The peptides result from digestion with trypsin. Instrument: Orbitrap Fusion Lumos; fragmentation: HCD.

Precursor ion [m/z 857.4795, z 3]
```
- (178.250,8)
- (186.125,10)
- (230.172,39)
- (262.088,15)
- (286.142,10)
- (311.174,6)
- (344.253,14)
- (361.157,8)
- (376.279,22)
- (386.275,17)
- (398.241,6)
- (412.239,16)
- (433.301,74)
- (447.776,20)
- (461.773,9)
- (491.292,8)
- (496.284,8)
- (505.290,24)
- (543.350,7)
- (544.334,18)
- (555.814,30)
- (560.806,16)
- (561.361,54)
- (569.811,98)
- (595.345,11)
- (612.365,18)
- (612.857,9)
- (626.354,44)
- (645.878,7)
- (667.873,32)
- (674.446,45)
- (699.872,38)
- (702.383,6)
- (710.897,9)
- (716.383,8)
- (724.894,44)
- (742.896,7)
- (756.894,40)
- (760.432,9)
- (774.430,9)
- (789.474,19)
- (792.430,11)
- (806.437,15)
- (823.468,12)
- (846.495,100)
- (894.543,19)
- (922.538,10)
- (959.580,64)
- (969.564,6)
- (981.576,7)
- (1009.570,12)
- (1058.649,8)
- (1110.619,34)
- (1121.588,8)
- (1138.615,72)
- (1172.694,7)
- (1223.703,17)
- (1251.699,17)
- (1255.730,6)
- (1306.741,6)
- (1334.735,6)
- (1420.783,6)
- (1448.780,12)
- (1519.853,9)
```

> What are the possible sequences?
- (tmt)-RPEPNVSEIM(ox)NVIGDIQGK(tmt) (secure, 99%)

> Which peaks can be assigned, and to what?
m/z 230.172: tag ion
m/z 262.088: M(ox)N internal
m/z 286.142: IGD internal
m/z 311.174: PNV internal
m/z 361.157: M(ox)NV internal
m/z 376.279: y1
m/z 386.275: b1
m/z 412.239: b5++
m/z 433.301: y2
m/z 461.773: b6++
m/z 496.284: b7-H2O++
m/z 505.290: b7++
m/z 543.350: y3-H2O
m/z 544.334: y3-NH3
m/z 560.806: b8-H2O++
m/z 561.361: y3
m/z 569.811: b8++
m/z 595.345: b3-NH3
m/z 626.354: b9++
m/z 674.446: y4
m/z 699.872: b10++
m/z 756.894: b11++
m/z 789.474: y5
m/z 823.468: b5
m/z 846.495: y6
m/z 894.543: a6
m/z 922.538: b6
m/z 959.580: y7
m/z 981.576: a7
m/z 1009.570: b7
m/z 1058.649: y8
m/z 1110.619: a8
m/z 1121.588: b8-NH3
m/z 1138.615: b8
m/z 1172.694: y9
m/z 1223.703: a9
m/z 1251.699: b9
m/z 1255.730: y10-CH4SO
m/z 1334.735: b10-CH4SO
m/z 1448.780: b11-CH4SO

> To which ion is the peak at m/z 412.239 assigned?
At m/z 412.239 the ion is b5++, which denotes the first 5 residues (RPEPN), charge 2+.

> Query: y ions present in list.
y1, y2, y3, y4, y5, y6, y7, y8 and y9.

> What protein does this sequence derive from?
Ribose-phosphate pyrophosphokinase (prs, B8FY56), residues 196 to 214.